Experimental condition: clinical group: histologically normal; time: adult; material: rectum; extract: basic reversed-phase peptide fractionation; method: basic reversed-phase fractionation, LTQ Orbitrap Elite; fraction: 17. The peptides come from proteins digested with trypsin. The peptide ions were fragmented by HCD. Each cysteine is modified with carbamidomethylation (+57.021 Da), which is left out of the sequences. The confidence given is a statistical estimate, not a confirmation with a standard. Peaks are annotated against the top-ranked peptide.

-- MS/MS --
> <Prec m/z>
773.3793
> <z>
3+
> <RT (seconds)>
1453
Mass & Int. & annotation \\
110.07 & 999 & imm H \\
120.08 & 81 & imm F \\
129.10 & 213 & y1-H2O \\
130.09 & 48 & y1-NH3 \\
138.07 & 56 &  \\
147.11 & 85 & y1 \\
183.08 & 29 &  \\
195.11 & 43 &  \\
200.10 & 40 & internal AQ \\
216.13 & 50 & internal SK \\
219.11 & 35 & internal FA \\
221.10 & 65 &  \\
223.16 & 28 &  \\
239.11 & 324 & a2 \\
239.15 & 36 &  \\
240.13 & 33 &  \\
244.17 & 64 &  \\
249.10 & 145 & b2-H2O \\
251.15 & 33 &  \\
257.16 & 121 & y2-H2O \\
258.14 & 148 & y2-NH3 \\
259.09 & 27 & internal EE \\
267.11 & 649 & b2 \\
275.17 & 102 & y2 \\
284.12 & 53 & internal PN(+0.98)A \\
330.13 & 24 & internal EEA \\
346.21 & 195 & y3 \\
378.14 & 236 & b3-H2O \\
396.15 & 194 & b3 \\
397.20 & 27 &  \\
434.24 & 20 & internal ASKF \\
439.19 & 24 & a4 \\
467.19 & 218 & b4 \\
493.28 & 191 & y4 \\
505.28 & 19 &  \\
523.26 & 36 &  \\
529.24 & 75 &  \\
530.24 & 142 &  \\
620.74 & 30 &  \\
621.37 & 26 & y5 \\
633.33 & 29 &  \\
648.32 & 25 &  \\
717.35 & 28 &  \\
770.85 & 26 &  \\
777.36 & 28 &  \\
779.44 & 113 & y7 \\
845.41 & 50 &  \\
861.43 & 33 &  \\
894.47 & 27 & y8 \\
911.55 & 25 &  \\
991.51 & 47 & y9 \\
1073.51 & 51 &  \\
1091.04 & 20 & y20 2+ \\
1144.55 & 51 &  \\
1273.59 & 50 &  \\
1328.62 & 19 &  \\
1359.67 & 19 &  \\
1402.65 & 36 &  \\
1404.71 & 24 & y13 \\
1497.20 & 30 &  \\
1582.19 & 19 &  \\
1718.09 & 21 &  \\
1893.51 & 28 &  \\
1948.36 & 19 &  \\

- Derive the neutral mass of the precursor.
  2317.116 Da, calculated as (m/z − 1.00728) × 3.

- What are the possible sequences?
  HEEAPGHRPTTNPN(+0.98)ASKFAQK (very strong)

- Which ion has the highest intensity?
  m/z 110.07 is assigned as imm H, that is, the immonium ion of histidine.